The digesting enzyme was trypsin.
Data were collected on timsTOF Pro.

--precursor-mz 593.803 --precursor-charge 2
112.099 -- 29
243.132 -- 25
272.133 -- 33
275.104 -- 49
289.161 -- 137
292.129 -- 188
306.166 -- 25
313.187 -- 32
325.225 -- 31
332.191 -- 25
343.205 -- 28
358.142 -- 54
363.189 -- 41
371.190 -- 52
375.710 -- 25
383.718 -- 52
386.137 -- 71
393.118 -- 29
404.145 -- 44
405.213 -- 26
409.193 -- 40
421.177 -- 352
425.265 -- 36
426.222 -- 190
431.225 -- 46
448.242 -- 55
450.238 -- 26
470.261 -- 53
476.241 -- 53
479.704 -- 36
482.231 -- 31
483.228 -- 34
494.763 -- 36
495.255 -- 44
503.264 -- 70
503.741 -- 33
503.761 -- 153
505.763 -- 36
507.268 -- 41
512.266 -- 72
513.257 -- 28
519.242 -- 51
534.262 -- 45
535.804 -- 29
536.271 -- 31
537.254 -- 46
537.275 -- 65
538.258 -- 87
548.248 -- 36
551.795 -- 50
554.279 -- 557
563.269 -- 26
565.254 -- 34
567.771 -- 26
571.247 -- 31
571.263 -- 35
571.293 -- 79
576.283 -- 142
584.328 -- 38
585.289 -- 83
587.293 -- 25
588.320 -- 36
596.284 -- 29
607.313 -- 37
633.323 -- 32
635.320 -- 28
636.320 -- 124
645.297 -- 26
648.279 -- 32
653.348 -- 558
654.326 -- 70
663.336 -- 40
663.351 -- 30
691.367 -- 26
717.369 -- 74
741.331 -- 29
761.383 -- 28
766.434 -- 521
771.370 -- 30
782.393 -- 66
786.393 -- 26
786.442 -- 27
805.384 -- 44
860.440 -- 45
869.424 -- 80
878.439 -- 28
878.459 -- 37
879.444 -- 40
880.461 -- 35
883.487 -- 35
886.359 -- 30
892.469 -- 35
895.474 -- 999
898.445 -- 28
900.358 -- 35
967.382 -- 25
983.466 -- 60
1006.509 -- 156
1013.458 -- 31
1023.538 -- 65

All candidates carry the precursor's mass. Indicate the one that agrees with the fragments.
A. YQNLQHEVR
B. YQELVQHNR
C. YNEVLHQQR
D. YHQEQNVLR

Option B.

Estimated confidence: 0.99
Explained peaks: 289.16 (y2), 426.22 (y3), 554.28 (y4), 653.35 (y5), 766.43 (y6), 383.72 (y6^2), 895.47 (y7), 448.24 (y7^2), 1023.54 (y8), 512.27 (y8^2), 292.13 (b2), 421.18 (b3), 534.26 (b4), 633.32 (b5), 761.38 (b6), 898.45 (b7), 272.13 (y2-17), 409.19 (y3-17), 536.27 (y4-18), 537.25 (y4-17), 636.32 (y5-17), 878.44 (y7-17), 1006.51 (y8-17), 503.26 (y8-18^2), 503.76 (y8-17^2), 275.10 (b2-17), 404.15 (b3-17), 585.29 (precursor-17^2), 243.13 (int. EL), 371.19 (int. QEL), 470.26 (int. QELV)